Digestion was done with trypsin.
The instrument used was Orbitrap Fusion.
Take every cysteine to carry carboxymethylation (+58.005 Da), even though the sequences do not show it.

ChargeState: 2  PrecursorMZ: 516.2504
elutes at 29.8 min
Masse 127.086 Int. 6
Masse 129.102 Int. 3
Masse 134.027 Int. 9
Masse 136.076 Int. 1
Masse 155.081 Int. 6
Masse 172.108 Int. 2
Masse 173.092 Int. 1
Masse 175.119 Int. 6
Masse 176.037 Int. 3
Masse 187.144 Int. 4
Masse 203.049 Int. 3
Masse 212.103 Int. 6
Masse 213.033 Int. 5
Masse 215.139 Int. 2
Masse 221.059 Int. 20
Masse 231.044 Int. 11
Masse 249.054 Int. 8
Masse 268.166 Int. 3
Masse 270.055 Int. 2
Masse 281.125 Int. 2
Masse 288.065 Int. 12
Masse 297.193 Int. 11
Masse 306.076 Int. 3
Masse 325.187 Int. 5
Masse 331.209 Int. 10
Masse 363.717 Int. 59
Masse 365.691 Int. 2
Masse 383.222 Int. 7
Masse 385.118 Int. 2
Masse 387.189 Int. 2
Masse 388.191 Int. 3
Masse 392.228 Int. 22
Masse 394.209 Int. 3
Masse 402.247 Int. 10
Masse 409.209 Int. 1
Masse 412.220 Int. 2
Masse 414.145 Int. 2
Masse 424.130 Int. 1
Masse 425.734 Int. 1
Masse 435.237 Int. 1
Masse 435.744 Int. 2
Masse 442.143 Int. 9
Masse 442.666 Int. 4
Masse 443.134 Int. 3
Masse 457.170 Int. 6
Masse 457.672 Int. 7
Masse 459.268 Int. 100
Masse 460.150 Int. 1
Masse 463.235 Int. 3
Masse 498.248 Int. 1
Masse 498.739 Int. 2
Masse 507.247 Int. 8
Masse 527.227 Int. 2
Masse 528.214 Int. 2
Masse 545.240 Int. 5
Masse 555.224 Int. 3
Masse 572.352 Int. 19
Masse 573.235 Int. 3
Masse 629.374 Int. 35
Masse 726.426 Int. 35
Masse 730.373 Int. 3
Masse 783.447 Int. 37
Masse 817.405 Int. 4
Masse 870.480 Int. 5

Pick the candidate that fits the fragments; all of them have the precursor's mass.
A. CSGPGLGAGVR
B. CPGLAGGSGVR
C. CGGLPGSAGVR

Pick A, CSGPGLGAGVR.

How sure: 99%
Annotation: 175.119 y1+, 331.209 y3+, 402.247 y4+, 459.268 y5+, 572.352 y6+, 629.374 y7+, 726.426 y8+, 363.717 y8++, 783.447 y9+, 392.228 y9++, 870.480 y10+, 435.744 y10++, 249.054 b2+, 306.076 b3+, 460.150 b5+, 573.235 b6+, 231.044 b2-H2O+, 288.065 b3-H2O+, 385.118 b4-H2O+, 442.143 b5-H2O+, 555.224 b6-H2O+, 134.027 a1+, 221.059 a2+, 545.240 a6+, 507.247 precursor-H2O++, 127.086 internal GP-CO, 155.081 internal GP, 212.103 internal GPG, 268.166 internal PGL, 325.187 internal GPGL